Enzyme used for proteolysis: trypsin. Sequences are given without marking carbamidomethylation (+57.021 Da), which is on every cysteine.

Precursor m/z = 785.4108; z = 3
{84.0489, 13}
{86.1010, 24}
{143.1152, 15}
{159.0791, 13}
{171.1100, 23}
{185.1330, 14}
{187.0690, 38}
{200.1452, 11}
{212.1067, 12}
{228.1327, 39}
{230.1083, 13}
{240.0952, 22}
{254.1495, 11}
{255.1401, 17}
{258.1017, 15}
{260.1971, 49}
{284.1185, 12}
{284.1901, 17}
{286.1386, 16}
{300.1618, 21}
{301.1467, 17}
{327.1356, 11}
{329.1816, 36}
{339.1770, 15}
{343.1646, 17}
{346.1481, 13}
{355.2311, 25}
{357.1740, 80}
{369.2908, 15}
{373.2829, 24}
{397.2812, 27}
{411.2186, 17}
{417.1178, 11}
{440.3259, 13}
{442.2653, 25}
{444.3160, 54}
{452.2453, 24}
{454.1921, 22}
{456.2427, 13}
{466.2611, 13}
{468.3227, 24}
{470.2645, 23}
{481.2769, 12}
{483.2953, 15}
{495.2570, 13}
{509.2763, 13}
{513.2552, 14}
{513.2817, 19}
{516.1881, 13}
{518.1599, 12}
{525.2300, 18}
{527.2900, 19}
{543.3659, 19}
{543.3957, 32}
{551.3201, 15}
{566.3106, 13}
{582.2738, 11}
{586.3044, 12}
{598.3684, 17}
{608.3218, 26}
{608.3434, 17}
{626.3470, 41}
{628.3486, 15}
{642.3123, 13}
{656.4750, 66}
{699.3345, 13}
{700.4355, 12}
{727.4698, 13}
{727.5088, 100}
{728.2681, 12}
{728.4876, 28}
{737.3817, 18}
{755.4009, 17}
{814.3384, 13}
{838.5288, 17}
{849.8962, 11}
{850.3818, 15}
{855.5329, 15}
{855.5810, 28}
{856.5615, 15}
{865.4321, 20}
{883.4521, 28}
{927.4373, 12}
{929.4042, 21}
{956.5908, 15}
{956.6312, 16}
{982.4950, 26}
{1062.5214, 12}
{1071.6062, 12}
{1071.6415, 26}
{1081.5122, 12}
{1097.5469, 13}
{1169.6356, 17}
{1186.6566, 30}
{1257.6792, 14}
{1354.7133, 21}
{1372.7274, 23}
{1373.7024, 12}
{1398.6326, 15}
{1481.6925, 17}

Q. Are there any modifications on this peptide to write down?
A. No, there is none to report.

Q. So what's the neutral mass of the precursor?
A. It comes to 2353.211 Da, via (m/z − 1.00728) × 3.

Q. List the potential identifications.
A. GLGEIGVEQVDADDTQALVALIK - 99%

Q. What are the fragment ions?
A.
mz,ion
143.1152,a2
171.1100,b2
228.1327,b3
260.1971,y2
286.1386,int GVE
329.1816,a4
355.2311,int ALVA
357.1740,b4
373.2829,y3
397.2812,int LVAL
442.2653,a5
444.3160,y4
452.2453,b5-H2O
456.2427,int VEQV
470.2645,b5
509.2763,b6-H2O
527.2900,b6
543.3957,y5
608.3434,b7-H2O
626.3470,b7
656.4750,y6
727.5088,y7
737.3817,b8-H2O
755.4009,b8
838.5288,y8-NH3
855.5810,y8
865.4321,b9-H2O
883.4521,b9
956.6312,y9
1071.6415,y10
1097.5469,b11
1169.6356,y11-NH3
1186.6566,y11
1354.7133,y13-H2O
1372.7274,y13
1398.6326,b14
1481.6925,b15-H2O